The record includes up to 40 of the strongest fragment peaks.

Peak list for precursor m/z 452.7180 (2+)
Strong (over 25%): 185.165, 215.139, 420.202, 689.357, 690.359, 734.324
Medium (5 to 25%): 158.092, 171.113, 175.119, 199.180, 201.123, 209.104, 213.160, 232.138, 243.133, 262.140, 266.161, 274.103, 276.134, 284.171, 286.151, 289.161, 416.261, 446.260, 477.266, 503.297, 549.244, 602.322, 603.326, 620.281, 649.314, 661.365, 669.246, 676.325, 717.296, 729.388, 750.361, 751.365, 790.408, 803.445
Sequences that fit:
1. GLNAEMGGR	0.99
Calculated monoisotopic mass: 903.4233 Da | Intensity explained: 27% | Cleavages seen: 7 of 8 | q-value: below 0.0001 | Protein: Translocation and assembly module TamB C-terminal domain-containing protein (SPO0867, Q5LV35) | Position in protein: 1150-1158 | Species: Ruegeria pomeroyi | Precursor neutral mass: 903.421 Da | Order taken from the database: G1-L2
Peak assignments:
| m/z | ion |
|---|---|
| 158.09 | y1-NH3 |
| 171.11 | b2 |
| 175.12 | y1 |
| 232.14 | y2 |
| 289.16 | y3 |
| 420.20 | y4 |
| 549.24 | y5 |
| 620.28 | y6 |
| 717.30 | y7-NH3 |
| 734.32 | y7 |

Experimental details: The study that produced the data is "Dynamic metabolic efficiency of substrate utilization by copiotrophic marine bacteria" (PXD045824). The study covers Alteromonas macleodii and Ruegeria pomeroyi DSS-3. Sample conditions: strain: DSS-3; material: cells; medium: acetate. The digestion used trypsin. The measurements were made on Orbitrap Fusion.